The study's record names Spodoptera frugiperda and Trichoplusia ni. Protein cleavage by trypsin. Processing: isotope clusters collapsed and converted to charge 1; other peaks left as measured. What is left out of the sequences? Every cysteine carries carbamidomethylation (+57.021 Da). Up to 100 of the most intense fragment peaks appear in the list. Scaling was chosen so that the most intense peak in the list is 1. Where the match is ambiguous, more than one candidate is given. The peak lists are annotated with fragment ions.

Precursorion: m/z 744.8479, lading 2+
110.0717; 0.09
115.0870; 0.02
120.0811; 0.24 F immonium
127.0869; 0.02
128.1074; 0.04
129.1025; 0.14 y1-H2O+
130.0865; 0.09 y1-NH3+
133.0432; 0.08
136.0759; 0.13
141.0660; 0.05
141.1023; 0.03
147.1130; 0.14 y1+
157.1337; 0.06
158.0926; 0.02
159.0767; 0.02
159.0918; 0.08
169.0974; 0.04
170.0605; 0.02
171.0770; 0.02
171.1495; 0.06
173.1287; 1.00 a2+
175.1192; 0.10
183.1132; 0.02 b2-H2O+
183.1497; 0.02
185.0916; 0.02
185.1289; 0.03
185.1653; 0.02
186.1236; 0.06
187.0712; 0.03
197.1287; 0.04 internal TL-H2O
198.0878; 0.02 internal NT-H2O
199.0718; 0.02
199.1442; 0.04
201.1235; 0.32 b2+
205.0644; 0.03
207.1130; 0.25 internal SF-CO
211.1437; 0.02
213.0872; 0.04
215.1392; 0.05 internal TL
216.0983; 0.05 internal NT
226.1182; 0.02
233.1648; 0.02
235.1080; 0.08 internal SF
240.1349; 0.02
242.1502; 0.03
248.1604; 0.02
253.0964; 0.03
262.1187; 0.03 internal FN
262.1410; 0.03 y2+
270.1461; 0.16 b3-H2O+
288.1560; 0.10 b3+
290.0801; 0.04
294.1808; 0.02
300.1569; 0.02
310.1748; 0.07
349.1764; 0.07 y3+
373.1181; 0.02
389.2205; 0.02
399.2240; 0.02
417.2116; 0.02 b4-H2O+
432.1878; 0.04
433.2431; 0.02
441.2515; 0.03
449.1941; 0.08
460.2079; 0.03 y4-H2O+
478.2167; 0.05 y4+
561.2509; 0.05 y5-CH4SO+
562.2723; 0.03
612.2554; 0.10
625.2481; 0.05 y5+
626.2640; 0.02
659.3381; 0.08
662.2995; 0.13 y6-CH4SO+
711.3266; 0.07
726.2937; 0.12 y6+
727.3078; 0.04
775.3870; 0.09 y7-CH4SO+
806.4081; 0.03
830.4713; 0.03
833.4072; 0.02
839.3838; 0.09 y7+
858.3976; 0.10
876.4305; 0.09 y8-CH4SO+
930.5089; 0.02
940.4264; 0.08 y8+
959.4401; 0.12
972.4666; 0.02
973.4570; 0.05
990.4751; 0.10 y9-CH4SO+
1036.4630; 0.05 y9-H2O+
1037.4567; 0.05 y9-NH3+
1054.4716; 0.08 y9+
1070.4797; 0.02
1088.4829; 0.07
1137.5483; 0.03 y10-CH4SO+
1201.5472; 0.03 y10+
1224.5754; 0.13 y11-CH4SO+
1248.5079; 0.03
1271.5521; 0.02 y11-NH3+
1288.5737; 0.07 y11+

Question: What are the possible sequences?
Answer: SISFNTLTM(+15.99)ESDK [99%]

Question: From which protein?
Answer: Clathrin heavy chain (LOC118274453, A0A9R0EXF0, Spodoptera frugiperda), residues 24 to 36; the same sequence is also encoded elsewhere (other genes: 1).

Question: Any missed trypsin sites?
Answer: None were missed.

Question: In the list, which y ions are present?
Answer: y1, y2, y3, y4, y5, y6, y7, y8, y9, y10 and y11.

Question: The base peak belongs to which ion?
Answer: m/z 173.1287 is identified as a2+, representing the first 2 residues (SI), charge 1+, minus CO.